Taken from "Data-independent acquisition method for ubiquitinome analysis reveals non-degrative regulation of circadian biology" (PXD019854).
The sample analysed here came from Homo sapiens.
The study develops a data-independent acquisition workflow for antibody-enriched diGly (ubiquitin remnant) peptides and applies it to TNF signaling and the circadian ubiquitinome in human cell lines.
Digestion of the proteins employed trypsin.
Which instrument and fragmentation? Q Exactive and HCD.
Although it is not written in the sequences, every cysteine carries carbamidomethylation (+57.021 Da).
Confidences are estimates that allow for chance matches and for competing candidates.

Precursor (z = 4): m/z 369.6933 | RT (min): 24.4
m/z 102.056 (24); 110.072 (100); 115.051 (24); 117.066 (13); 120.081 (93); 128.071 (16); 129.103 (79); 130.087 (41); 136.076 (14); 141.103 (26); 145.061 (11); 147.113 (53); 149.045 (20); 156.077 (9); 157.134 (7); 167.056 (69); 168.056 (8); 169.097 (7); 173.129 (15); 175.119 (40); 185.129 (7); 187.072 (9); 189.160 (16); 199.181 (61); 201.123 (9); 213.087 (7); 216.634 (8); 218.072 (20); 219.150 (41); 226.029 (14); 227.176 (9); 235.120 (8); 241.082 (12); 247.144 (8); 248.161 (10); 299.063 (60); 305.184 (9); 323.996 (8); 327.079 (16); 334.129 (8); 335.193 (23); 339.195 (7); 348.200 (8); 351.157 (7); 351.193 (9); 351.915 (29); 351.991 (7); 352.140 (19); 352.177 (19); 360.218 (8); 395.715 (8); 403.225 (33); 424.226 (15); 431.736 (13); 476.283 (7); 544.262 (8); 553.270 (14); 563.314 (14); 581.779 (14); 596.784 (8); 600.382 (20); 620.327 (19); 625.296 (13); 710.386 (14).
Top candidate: LISGEEHFSSK[GG]K
Match probability: 99%
Next best: nothing close
Molecular formula: C64H102N18O22 | Monoisotopic mass: 1474.7416 Da | Precursor error: +1.7 ppm | Matched intensity: 42% | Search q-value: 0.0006 | Taxon: Homo sapiens | Neutral mass: 1474.744 Da | Residues the ladder does not order: none
Labelled peaks: 110.072 imm H; 120.081 imm F; 129.103 y1-H2O; 199.181 a2; 147.113 y1; 130.087 y1-NH3; 102.056 imm E; 424.226 y6(2+); 710.386 y5; 553.270 y8(2+); 563.314 y4; 581.779 y9(2+); 625.296 y10(2+); 227.176 b2; 544.262 b10(2+); 476.283 y3